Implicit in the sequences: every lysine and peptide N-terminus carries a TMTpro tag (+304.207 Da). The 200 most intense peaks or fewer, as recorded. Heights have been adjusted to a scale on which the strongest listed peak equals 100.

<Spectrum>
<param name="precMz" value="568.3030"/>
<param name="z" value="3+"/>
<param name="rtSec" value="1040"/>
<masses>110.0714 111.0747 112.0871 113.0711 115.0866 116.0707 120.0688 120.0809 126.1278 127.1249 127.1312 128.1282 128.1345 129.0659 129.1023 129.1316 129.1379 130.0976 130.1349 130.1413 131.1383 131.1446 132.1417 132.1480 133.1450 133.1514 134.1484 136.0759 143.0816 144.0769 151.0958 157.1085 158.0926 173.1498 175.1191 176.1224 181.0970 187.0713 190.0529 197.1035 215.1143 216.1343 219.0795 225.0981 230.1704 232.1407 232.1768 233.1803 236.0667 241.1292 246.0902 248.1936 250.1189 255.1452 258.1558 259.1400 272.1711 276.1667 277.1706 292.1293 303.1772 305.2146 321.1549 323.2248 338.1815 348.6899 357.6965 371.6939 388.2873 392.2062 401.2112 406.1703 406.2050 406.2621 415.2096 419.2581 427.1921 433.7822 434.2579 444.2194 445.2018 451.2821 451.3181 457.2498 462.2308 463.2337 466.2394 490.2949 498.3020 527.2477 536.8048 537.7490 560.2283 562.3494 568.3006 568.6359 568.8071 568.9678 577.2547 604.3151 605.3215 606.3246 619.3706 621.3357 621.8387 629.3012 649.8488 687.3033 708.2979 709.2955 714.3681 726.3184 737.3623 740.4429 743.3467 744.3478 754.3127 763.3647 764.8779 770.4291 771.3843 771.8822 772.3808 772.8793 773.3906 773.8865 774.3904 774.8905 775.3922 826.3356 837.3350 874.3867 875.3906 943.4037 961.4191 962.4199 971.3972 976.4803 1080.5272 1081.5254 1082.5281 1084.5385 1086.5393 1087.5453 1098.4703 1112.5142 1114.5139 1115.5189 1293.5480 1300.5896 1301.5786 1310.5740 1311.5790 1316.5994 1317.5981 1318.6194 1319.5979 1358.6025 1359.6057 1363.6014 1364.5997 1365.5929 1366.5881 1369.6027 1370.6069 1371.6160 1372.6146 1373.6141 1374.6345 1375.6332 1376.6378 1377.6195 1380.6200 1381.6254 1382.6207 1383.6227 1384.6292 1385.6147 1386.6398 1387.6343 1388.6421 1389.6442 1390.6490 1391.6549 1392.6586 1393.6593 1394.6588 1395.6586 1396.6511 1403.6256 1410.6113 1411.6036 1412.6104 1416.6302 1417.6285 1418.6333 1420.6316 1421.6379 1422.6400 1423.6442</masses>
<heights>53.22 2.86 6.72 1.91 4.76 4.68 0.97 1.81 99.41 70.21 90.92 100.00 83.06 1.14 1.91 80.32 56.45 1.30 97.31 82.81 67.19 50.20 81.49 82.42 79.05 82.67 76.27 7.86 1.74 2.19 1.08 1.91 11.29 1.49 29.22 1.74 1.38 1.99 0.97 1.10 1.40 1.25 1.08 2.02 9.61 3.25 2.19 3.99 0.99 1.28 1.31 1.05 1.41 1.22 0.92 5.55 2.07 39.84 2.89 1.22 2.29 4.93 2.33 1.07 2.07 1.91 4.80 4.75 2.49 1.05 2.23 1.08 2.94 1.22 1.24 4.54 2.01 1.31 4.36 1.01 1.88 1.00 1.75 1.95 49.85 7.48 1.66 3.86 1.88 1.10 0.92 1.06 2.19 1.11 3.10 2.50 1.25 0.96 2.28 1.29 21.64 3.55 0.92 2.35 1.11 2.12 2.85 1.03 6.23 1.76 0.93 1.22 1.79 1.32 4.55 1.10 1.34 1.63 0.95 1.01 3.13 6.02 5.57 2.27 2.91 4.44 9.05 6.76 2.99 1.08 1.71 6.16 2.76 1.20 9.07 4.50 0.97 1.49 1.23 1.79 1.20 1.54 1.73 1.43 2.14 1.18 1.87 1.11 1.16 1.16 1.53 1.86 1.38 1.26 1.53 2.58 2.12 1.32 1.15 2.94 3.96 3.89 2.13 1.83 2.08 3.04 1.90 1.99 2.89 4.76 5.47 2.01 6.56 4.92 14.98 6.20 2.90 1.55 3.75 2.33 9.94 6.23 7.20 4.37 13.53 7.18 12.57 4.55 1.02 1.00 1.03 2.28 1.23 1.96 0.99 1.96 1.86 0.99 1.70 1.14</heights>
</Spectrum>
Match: EKEMN(deam)GETR
Match probability: 0.99
Mods: deamidation on N5
Calculated monoisotopic mass: 1701.8853 Da
Matched intensity: 75%
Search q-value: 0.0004
From protein: Nucleolar RNA helicase 2 (DDX21, Q9NR30)
Organism: Homo sapiens
Order not fixed by the main ion series: none
Peaks accounted for: immonium R-NH3 = 112.0871; reporter = 126.1278; reporter = 127.1249; reporter = 127.1312; reporter = 128.1282; reporter = 128.1345; reporter = 129.1316; reporter = 129.1379; reporter = 130.1349; reporter = 130.1413; reporter = 131.1383; reporter = 131.1446; reporter = 132.1417; reporter = 132.1480; reporter = 133.1450; reporter = 133.1514; reporter = 134.1484; y1-H2O = 157.1085; y1-NH3 = 158.0926; y1 = 175.1191; y1 isotope = 176.1224; y2-H2O = 258.1558; y2-NH3 = 259.1400; y2 = 276.1667; y2 isotope = 277.1706; whole tag = 305.2146; a1 = 406.2621; b2++ = 433.7822; b1 = 434.2579; y4-H2O = 444.2194; y4-NH3 = 445.2018; y4 = 462.2308; y4 isotope = 463.2337; b3++ = 498.3020; y5-NH3 = 560.2283; prec+++ = 568.3006; prec+++ isotope = 568.6359; prec+++ 2nd isotope = 568.9678; y5 = 577.2547; b5++ = 621.3357; b5++ isotope = 621.8387; b6++ = 649.8488; y6 = 708.2979; y6 isotope = 709.2955; b7++ = 714.3681; y7 = 837.3350

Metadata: The sample analysed here came from Homo sapiens. Sample conditions: strain: LNCaP; material: nuclear lysate. Cleavage enzyme: trypsin. Which instrument and fragmentation? Orbitrap Exploris 480 and HCD.